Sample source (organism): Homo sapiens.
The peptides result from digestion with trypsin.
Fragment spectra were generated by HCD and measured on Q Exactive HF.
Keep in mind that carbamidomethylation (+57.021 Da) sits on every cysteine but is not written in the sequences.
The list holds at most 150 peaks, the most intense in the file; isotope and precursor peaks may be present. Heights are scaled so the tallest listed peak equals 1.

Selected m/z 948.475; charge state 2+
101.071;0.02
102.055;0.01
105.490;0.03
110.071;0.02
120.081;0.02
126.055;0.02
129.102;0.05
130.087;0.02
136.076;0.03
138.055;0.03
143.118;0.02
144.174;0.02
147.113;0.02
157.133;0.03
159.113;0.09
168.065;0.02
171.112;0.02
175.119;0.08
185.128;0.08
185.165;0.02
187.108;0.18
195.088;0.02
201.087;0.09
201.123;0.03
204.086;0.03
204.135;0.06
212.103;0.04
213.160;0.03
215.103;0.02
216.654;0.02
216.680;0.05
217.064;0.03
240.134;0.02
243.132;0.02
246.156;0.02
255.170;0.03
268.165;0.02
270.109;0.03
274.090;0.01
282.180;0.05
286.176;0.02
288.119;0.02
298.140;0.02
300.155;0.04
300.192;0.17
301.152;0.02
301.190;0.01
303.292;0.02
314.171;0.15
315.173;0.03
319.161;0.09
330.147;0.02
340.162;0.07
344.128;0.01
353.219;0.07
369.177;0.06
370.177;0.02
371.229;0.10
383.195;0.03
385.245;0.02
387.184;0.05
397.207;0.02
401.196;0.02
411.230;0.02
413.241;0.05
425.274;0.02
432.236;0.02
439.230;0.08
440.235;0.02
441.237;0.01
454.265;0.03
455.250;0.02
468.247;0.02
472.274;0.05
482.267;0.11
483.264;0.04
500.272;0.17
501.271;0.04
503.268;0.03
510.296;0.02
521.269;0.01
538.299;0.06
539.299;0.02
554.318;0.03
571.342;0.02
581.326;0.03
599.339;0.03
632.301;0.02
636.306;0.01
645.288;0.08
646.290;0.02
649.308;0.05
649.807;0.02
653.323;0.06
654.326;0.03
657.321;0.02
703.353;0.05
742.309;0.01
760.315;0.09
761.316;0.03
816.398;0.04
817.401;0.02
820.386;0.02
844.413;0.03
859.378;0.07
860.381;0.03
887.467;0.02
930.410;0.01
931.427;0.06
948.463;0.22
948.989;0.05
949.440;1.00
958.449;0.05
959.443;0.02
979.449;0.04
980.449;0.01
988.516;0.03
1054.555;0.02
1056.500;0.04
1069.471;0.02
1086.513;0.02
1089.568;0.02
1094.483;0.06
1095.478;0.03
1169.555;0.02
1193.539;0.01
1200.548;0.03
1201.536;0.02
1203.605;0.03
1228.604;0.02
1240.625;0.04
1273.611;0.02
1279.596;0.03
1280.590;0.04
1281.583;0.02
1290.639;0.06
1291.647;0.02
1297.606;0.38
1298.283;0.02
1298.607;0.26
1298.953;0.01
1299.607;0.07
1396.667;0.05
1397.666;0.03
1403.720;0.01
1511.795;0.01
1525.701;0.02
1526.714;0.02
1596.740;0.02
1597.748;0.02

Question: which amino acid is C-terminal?
It is lysine (K).

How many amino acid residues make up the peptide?
The peptide is 17 residues long.

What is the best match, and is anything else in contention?
SVLAEVPNQVVDYYN[Deamidated]GK [secure]

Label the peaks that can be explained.
- 101.071: imm Q
- 102.055: imm E
- 129.102: y_1-H2O
- 130.087: y_1-NH3
- 136.076: imm Y
- 147.113: y_1
- 157.133: int LA-CO
- 159.113: a_2
- 185.128: int LA
- 185.165: int VL-CO
- 187.108: b_2
- 201.087: int AE
- 204.135: y_2
- 212.103: int PN
- 213.160: int VL
- 215.103: int VD
- 282.180: b_3-H2O
- 300.155: int AEV
- 300.192: b_3
- 301.152: y_3-H2O
- 314.171: int LAE
- 315.173: int LAE 13C
- 319.161: y_3
- 340.162: int PNQ
- 353.219: b_4-H2O
- 371.229: b_4
- 397.207: int AEVP
- 413.241: int VLAE
- 439.230: int VPNQ
- 440.235: int VPNQ 13C
- 441.237: int VPNQ 13C2
- 472.274: a_5
- 482.267: b_5-H2O
- 500.272: b_5
- 501.271: b_5 13C
- 538.299: int PNQVV
- 539.299: int PNQVV 13C
- 571.342: a_6
- 581.326: b_6-H2O
- 599.339: b_6
- 645.288: y_5
- 646.290: y_5 13C
- 649.308: y_11++
- 649.807: y_11++ 13C
- 653.323: int PNQVVD
- 654.326: int PNQVVD 13C
- 742.309: y_6-H2O
- 760.315: y_6
- 761.316: y_6 13C
- 859.378: y_7
- 860.381: y_7 13C
- 958.449: y_8
- 1069.471: y_9-NH3
- 1086.513: y_9
- 1200.548: y_10
- 1279.596: y_11-H2O
- 1280.590: y_11-NH3
- 1281.583: y_11-NH3 13C
- 1297.606: y_11
- 1298.607: y_11 13C
- 1299.607: y_11 13C2
- 1396.667: y_12
- 1397.666: y_12 13C
- 1525.701: y_13
- 1526.714: y_13 13C
- 1596.740: y_14
- 1597.748: y_14 13C